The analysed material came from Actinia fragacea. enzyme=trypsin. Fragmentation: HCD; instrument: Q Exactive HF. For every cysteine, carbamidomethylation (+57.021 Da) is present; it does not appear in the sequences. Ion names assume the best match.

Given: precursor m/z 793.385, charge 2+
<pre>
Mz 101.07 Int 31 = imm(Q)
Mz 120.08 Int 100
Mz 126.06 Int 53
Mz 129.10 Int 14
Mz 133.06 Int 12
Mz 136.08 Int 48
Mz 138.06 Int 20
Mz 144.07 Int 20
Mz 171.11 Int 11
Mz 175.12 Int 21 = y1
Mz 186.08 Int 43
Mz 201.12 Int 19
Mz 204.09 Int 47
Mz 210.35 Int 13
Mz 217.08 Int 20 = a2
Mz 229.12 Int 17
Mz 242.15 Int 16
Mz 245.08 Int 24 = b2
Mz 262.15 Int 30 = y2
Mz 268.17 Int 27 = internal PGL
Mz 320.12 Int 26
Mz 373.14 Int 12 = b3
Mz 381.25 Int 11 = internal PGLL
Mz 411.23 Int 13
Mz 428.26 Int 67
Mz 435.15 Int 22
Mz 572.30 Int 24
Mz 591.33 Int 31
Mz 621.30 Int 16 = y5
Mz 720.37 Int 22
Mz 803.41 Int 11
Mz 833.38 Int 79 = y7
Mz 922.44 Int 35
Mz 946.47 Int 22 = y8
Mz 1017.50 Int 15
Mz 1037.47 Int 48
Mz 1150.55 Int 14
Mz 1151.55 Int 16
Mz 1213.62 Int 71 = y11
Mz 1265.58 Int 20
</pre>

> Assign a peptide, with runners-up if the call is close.
DEQPGLLPDIMDSR
Reliability: 0.99
Lower-ranked matches: nothing close